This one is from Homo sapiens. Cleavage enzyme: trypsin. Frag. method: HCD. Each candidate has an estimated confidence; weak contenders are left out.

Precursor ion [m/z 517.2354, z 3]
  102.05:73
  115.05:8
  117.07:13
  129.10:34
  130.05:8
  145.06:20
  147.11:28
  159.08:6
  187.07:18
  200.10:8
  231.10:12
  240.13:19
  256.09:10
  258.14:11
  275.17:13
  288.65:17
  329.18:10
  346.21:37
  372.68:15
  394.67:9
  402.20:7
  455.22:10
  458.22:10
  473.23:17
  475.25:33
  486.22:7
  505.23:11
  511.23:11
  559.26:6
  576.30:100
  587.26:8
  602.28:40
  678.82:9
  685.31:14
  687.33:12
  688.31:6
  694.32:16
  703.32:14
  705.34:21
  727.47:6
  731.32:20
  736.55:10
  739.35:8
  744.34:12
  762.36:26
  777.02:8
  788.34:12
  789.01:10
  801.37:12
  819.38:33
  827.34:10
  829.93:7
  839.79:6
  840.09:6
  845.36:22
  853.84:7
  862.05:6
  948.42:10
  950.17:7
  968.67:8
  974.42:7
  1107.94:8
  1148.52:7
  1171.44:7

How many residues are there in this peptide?
Number of residues: 15.

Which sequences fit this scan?
GSEKAEEGGETEAQK
Confidence: 0.99

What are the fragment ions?
imm E at 102.05; int. GG at 115.05; a2 at 117.07; y1-18 at 129.10; b2 at 145.06; y1 at 147.11; int. EG-28 at 159.08; int. EG at 187.07; int. AQ at 200.10; int. ET at 231.10; b3-18 at 256.09; y2-17 at 258.14; y2 at 275.17; y5(2+) at 288.65; y3-17 at 329.18; y3 at 346.21; y7-18(2+) at 372.68; b8(2+) at 394.67; b4 at 402.20; b5-18 at 455.22; y4-17 at 458.22; b5 at 473.23; y4 at 475.25; precursor-18(3+) at 511.23; y5 at 576.30; b6 at 602.28; y6-18 at 687.33; y6-17 at 688.31; y13-18(2+) at 694.32; y13(2+) at 703.32; y6 at 705.34; b7 at 731.32; y7 at 762.36; b8 at 788.34; y8-18 at 801.37; y8 at 819.38; b9-18 at 827.34; b9 at 845.36; y9 at 948.42